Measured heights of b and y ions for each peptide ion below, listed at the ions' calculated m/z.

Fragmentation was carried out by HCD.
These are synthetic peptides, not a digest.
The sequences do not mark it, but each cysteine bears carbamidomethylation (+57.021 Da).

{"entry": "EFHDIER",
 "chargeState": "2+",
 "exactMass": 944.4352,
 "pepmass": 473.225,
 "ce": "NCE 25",
 "mzs": [175.119, 277.118, 304.162, 335.169, 408.704, 414.177, 417.246, 529.204, 532.273, 642.288, 669.331, 771.331, 816.400],
 "intensities": [9, 3, 7, 100, 22, 9, 14, 4, 43, 2, 28, 2, 1],
 "ion": ["y1", "b2", "y2", "y5²⁺", "y6²⁺", "b3", "y3", "b4", "y4", "b5", "y5", "b6", "y6"]}

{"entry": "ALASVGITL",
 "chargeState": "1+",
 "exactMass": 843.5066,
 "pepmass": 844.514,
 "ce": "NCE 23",
 "mzs": [185.128, 233.150, 256.166, 343.198, 346.234, 403.255, 442.266, 499.287, 502.324, 589.356, 612.372, 660.393, 713.419],
 "intensities": [2, 6, 5, 8, 1, 6, 25, 56, 23, 21, 100, 12, 44],
 "ion": ["b2", "y2", "b3", "b4", "y3", "y4", "b5", "b6", "y5", "y6", "b7", "y7", "b8"]}

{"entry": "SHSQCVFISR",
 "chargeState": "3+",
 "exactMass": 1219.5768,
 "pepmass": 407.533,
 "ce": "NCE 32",
 "mzs": [175.119, 188.121, 220.598, 225.098, 261.655, 262.151, 300.613, 312.130, 375.235, 440.189, 522.303, 600.219, 621.372, 699.288, 781.403, 846.356],
 "intensities": [21, 1, 11, 29, 2, 24, 4, 10, 46, 19, 100, 25, 8, 5, 1, 1],
 "ion": ["y1", "y3²⁺", "b4²⁺", "b2", "y4²⁺", "y2", "b5²⁺", "b3", "y3", "b4", "y4", "b5", "y5", "b6", "y6", "b7"]}

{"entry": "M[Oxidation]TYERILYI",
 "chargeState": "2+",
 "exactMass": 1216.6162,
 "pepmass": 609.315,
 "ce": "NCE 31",
 "mzs": [132.102, 249.090, 295.165, 349.152, 405.694, 462.236, 677.434, 697.297, 806.477, 810.381, 923.466, 969.540, 1070.588, 1086.529],
 "intensities": [28, 20, 81, 16, 22, 8, 13, 24, 42, 43, 100, 90, 24, 24],
 "ion": ["y1", "b2", "y2", "b5²⁺", "b6²⁺", "b7²⁺", "y5", "b5", "y6", "b6", "b7", "y7", "y8", "b8"]}

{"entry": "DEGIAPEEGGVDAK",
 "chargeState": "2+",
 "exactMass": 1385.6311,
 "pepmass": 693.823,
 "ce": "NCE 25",
 "mzs": [147.113, 218.150, 245.077, 302.098, 333.177, 415.182, 451.217, 486.219, 486.735, 489.267, 543.277, 546.288, 571.788, 583.272, 675.331, 804.373, 841.357, 901.426, 972.463, 1054.469, 1085.547, 1142.569, 1169.496],
 "intensities": [1, 2, 13, 54, 3, 32, 17, 24, 13, 1, 1, 4, 3, 1, 3, 2, 1, 100, 74, 1, 2, 6, 1],
 "ion": ["y1", "y2", "b2", "b3", "y3", "b4", "y9²⁺", "b5", "y10²⁺", "y5", "y11²⁺", "y6", "y12²⁺", "b6", "y7", "y8", "b8", "y9", "y10", "b11", "y11", "y12", "b12"]}

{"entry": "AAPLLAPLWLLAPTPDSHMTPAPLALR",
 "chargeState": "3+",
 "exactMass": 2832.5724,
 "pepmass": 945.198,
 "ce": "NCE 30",
 "mzs": [175.119, 240.134, 353.218, 466.302, 537.340, 569.377, 597.327, 703.366, 737.467, 802.417, 837.935, 894.477, 951.019, 969.555, 1044.059, 1100.601, 1106.614, 1149.127, 1184.646, 1193.646, 1405.726, 1603.826, 1674.863],
 "intensities": [18, 33, 42, 61, 43, 9, 5, 46, 43, 72, 86, 42, 29, 18, 32, 8, 5, 100, 24, 21, 20, 71, 22],
 "ion": ["y1", "b3", "b4", "b5", "b6", "y5", "y11²⁺", "y13²⁺", "y7", "y15²⁺", "y16²⁺", "y17²⁺", "y18²⁺", "y9", "y19²⁺", "y20²⁺", "y10", "y21²⁺", "y22²⁺", "y11", "y13", "y15", "y16"]}

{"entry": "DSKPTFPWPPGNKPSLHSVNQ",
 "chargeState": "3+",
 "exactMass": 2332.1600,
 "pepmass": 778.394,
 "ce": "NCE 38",
 "mzs": [147.076, 261.119, 428.214, 529.262, 584.279, 639.333, 676.330, 687.860, 697.363, 773.383, 784.395, 881.448, 959.462, 1009.543, 1180.607, 1277.660, 1374.712],
 "intensities": [100, 42, 9, 11, 34, 10, 55, 38, 9, 15, 8, 42, 16, 7, 10, 25, 20],
 "ion": ["y1", "y2", "b4", "b5", "y5", "y12²⁺", "b6", "y13²⁺", "y6", "b7", "y7", "y8", "b8", "y9", "y11", "y12", "y13"]}

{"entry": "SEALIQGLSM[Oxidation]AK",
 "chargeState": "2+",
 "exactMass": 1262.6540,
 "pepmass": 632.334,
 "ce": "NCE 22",
 "mzs": [147.113, 217.082, 218.150, 288.119, 365.185, 375.694, 401.203, 432.236, 452.217, 488.778, 514.287, 524.297, 565.301, 622.323, 642.346, 699.367, 750.381, 812.451, 863.466, 899.483, 976.550, 1046.519, 1047.587, 1117.556],
 "intensities": [5, 25, 6, 51, 8, 3, 63, 6, 28, 6, 42, 26, 9, 72, 15, 7, 100, 11, 77, 4, 21, 2, 23, 5],
 "ion": ["y1", "b2", "y2", "b3", "y3", "y7²⁺", "b4", "y8²⁺", "y4", "y9²⁺", "b5", "y10²⁺", "y5", "y6", "b6", "b7", "y7", "b8", "y8", "b9", "y9", "b10", "y10", "b11"]}

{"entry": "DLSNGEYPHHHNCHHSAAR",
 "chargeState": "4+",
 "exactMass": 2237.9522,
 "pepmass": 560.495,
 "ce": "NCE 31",
 "mzs": [175.119, 229.118, 246.156, 271.146, 280.129, 316.150, 317.193, 339.675, 404.225, 409.516, 419.690, 455.203, 476.712, 487.554, 541.284, 541.908, 545.241, 584.922, 603.929, 613.771, 641.944, 665.275, 670.954, 678.343, 682.300, 730.827, 812.358, 838.374, 876.880, 905.390, 952.417, 1089.475, 1226.534, 1287.550],
 "intensities": [6, 50, 1, 11, 1, 8, 4, 6, 20, 4, 4, 17, 10, 36, 23, 26, 31, 5, 70, 44, 20, 53, 60, 6, 27, 100, 20, 6, 6, 24, 8, 8, 3, 1],
 "ion": ["y1", "b2", "y2", "y5²⁺", "y7³⁺", "b3", "y3", "y6²⁺", "y4", "y10³⁺", "y7²⁺", "y11³⁺", "y8²⁺", "y12³⁺", "y5", "y13³⁺", "y9²⁺", "y14³⁺", "y15³⁺", "y10²⁺", "y16³⁺", "b17³⁺", "y17³⁺", "y6", "y11²⁺", "y12²⁺", "y13²⁺", "y7", "y14²⁺", "y15²⁺", "y8", "y9", "y10", "b11"]}

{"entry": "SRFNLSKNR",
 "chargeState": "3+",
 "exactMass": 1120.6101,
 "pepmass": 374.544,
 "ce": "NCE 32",
 "mzs": [175.119, 209.132, 244.140, 252.648, 253.130, 289.162, 309.190, 391.209, 417.257, 439.746, 504.289, 505.252, 517.796, 617.373, 618.336, 705.368, 731.416],
 "intensities": [30, 2, 18, 4, 3, 36, 1, 15, 45, 1, 80, 100, 1, 6, 10, 3, 1],
 "ion": ["y1", "y3²⁺", "b2", "y4²⁺", "b4²⁺", "y2", "y5²⁺", "b3", "y3", "y7²⁺", "y4", "b4", "y8²⁺", "y5", "b5", "b6", "y6"]}

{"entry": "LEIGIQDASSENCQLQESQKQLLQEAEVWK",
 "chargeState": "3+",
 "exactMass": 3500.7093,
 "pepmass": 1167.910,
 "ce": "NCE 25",
 "mzs": [147.113, 243.134, 333.192, 356.218, 413.239, 432.261, 526.324, 561.303, 632.340, 654.382, 686.385, 750.414, 761.383, 769.409, 793.930, 840.446, 858.452, 889.441, 922.481, 927.478, 979.023, 1002.525, 1043.052, 1115.609, 1123.068, 1180.089, 1243.668, 1244.610, 1250.603, 1288.126, 1331.642, 1367.161, 1371.763, 1424.675, 1471.214, 1488.704, 1499.822, 1545.246, 1573.757, 1586.854, 1630.299, 1715.896],
 "intensities": [5, 100, 29, 18, 77, 16, 30, 10, 13, 8, 4, 5, 14, 11, 15, 11, 11, 17, 10, 5, 4, 16, 5, 11, 12, 22, 11, 22, 3, 44, 71, 61, 8, 80, 7, 72, 3, 11, 41, 7, 14, 4],
 "ion": ["y1", "b2", "y2", "b3", "b4", "y3", "b5", "y4", "y5", "b6", "y11²⁺", "y12²⁺", "y6", "b7", "y13²⁺", "b8", "y14²⁺", "y7", "y15²⁺", "b9", "y16²⁺", "y8", "y17²⁺", "y9", "y18²⁺", "y19²⁺", "y10", "y20²⁺", "b22²⁺", "y21²⁺", "y22²⁺", "y23²⁺", "y11", "y24²⁺", "b26²⁺", "y25²⁺", "y12", "y26²⁺", "y27²⁺", "y13", "y28²⁺", "y14"]}

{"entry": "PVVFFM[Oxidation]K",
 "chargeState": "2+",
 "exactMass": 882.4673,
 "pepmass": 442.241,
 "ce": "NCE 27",
 "mzs": [147.113, 197.128, 294.148, 296.197, 441.217, 588.285, 590.334, 687.353, 786.422],
 "intensities": [13, 81, 10, 18, 18, 31, 6, 100, 30],
 "ion": ["y1", "b2", "y2", "b3", "y3", "y4", "b5", "y5", "y6"]}

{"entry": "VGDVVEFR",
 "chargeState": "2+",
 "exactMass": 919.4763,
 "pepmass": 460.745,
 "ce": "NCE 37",
 "mzs": [157.097, 175.119, 272.124, 275.653, 322.187, 325.187, 371.193, 451.230, 550.298, 649.367, 746.372, 764.394, 821.415],
 "intensities": [27, 36, 77, 1, 94, 4, 9, 29, 65, 70, 1, 36, 100],
 "ion": ["b2", "y1", "b3", "y4²⁺", "y2", "y5²⁺", "b4", "y3", "y4", "y5", "b7", "y6", "y7"]}

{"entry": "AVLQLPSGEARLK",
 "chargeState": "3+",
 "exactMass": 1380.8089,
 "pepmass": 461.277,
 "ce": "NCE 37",
 "mzs": [147.113, 171.113, 244.171, 260.197, 284.197, 337.203, 380.719, 412.255, 416.298, 429.246, 485.788, 487.335, 525.340, 549.817, 606.359, 616.378, 673.399, 760.431, 857.484, 970.568, 1098.627],
 "intensities": [3, 35, 1, 2, 4, 1, 4, 1, 2, 59, 7, 23, 1, 1, 1, 3, 24, 48, 100, 15, 1],
 "ion": ["y1", "b2", "y4²⁺", "y2", "b3", "y6²⁺", "y7²⁺", "b4", "y3", "y8²⁺", "y9²⁺", "y4", "b5", "y10²⁺", "y11²⁺", "y5", "y6", "y7", "y8", "y9", "y10"]}